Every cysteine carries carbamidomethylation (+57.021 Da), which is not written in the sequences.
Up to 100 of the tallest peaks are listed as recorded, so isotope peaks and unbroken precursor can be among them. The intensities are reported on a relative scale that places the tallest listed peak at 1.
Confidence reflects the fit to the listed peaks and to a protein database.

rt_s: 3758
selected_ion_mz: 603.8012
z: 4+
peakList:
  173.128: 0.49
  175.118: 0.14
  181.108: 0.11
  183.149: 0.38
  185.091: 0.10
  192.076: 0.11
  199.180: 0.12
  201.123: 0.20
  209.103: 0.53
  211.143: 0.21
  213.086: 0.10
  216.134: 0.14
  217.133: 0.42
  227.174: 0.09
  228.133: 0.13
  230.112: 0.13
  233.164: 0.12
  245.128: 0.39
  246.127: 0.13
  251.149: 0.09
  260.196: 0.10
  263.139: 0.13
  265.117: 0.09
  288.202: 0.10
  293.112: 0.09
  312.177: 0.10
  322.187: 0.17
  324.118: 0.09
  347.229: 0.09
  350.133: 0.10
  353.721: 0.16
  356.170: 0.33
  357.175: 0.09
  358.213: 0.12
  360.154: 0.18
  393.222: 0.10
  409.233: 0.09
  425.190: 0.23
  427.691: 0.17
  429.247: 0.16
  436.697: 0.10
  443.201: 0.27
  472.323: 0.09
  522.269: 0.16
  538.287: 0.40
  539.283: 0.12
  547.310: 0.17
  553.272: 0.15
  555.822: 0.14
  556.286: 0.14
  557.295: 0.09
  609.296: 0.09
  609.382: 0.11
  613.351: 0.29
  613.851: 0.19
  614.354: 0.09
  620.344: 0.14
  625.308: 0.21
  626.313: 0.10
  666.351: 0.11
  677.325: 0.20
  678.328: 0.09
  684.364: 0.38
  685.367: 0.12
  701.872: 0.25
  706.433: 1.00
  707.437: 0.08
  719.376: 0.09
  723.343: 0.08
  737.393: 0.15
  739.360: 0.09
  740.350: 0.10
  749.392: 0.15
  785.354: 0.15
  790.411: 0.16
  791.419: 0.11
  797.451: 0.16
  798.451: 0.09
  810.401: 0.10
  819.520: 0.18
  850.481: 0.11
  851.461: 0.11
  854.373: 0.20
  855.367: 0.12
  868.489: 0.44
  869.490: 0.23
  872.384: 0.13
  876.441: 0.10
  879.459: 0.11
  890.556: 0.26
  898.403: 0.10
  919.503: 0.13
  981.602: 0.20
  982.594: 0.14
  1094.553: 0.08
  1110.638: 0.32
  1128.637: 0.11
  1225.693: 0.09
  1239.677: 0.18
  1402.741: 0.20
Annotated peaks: no assignments
Candidates: no peptide assigned
Neutral mass: 2411.176 Da

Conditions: Organism: Homo sapiens. Experimental condition: material: saliva. Proteins were subjected to digestion with trypsin. Spectra from Q Exactive, fragmentation method HCD.